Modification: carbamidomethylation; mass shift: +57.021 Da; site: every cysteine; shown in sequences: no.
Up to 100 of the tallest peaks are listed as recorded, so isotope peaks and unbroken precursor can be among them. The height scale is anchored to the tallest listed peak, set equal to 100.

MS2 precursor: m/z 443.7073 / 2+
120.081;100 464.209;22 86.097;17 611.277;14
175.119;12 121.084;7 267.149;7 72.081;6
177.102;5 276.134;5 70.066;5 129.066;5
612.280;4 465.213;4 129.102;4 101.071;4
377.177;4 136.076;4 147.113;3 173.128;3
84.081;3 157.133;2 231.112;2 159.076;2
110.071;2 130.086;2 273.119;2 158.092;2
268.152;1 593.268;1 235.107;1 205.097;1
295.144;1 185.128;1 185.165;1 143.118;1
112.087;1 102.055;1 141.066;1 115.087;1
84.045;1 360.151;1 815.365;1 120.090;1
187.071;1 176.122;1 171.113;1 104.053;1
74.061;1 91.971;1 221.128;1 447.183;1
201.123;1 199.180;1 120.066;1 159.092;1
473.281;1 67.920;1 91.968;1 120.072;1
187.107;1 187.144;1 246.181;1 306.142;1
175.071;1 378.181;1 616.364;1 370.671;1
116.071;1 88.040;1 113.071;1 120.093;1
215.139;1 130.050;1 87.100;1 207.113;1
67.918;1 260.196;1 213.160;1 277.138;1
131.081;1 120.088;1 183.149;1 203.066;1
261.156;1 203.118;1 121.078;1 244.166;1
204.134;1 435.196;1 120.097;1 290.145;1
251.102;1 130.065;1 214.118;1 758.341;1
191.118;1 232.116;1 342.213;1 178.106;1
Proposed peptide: AGFFSSDR (confidence 99%)
Mods: none
Formula: C39H55N11O13
Monoisotopic mass: 885.3981 Da
Cleavages seen: 7 of 7
Stretches of unproven order: none
Peak identities:
88.040 imm D
101.071 a2
112.087 imm R-NH3
120.081 imm F
129.066 b2
158.092 y1-NH3
175.071 int(SS)
175.119 y1
176.122 y1 isotope
177.102 int(GF-CO)
178.106 int(GF-CO) isotope
203.066 int(SD)
205.097 int(GF)
207.113 int(FS-CO)
235.107 int(FS)
267.149 int(FF-CO)
268.152 int(FF-CO) isotope
273.119 y2-NH3
276.134 b3
277.138 b3 isotope
290.145 y2
295.144 int(FF)
306.142 y5++
360.151 y3-NH3
370.671 y6-H2O++
377.177 y3
378.181 y3 isotope
435.196 precursor-NH3++
447.183 y4-NH3
464.209 y4
465.213 y4 isotope
593.268 y5-H2O
611.277 y5
612.280 y5 isotope
758.341 y6
815.365 y7

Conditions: Proteins were proteolysed with trypsin. Precursors were fragmented using HCD; instrument: Q Exactive.